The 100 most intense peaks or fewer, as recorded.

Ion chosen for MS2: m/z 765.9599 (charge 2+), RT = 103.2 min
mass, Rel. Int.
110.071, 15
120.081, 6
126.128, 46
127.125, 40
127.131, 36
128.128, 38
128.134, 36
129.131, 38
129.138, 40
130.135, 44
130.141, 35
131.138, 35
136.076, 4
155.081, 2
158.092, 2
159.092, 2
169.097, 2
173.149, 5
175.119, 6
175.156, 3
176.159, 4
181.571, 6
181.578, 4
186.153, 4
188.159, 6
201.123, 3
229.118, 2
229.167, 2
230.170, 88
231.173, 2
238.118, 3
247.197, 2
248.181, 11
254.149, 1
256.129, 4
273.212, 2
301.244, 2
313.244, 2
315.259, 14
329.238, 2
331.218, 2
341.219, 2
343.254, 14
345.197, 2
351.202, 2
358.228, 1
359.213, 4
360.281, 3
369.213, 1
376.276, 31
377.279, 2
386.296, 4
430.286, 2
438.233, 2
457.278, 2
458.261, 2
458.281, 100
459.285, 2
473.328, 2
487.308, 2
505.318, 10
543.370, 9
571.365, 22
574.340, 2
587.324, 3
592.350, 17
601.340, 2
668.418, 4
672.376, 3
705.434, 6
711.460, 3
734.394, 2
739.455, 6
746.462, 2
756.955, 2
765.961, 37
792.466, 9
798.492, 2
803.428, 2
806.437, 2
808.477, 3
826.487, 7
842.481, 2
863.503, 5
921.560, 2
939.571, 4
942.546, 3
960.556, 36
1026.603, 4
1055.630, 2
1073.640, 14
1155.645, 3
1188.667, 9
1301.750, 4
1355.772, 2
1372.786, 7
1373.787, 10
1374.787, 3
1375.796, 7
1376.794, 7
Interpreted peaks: 376.276 -> y1 +K(+229.16); 505.318 -> y2 +E; 592.350 -> y3 +S; 705.434 -> y4 +L; 792.466 -> y5 +S; 863.503 -> y6 +A; 960.556 -> y7 +P; 1073.640 -> y8 +L; 1188.667 -> y9 +D; 343.254 -> b1 +(+229.16)-I; 458.281 -> b2 +D; 571.365 -> b3 +L; 668.418 -> b4 +P; 739.455 -> b5 +A; 826.487 -> b6 +S; 939.571 -> b7 +L; 1026.603 -> b8 +S; 1155.645 -> b9 +E; 487.308 -> y2-H2O; 574.340 -> y3-H2O; 942.546 -> y7-H2O; 1055.630 -> y8-H2O; 808.477 -> b6-H2O; 921.560 -> b7-H2O; 315.259 -> a1; 430.286 -> a2; 543.370 -> a3; 711.460 -> a5; 798.492 -> a6; 756.955 -> parent-H2O++; 765.961 -> parent++; 169.097 -> PA internal; 201.123 -> SL internal; 229.118 -> DL internal; 238.118 -> PAS-H2O internal; 256.129 -> PAS internal; 369.213 -> LPAS internal; 230.170 -> cleaved tag; 126.128 -> reporter ion; 127.125 -> reporter ion; 127.131 -> reporter ion; 128.128 -> reporter ion; 128.134 -> reporter ion; 129.131 -> reporter ion; 129.138 -> reporter ion; 130.135 -> reporter ion; 130.141 -> reporter ion; 131.138 -> reporter ion; 231.173 -> cleaved tag isotope; 377.279 -> y1 isotope; 459.285 -> b2 isotope
Candidate: (+229.16)-IDLPASLSEK(+229.16), probability 0.99
Modifications: a TMT 6/10/11-plex tag on the N-terminus and a TMT 6/10/11-plex tag on K10; Calculated monoisotopic mass: 1529.9071 Da; Mass error: -1.2 ppm; Explained intensity: 83%; Bonds covered: 9 of 9; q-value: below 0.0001; Protein: DENN domain-containing protein 5B (Dennd5b, A2RSQ0); Protein's organism: Mus musculus; Observed mass: 1529.905 Da; Residues the ladder does not order: none

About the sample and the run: organism=Mus musculus. Proteins were proteolysed with trypsin. The instrument was Orbitrap Eclipse, and the fragmentation method was HCD.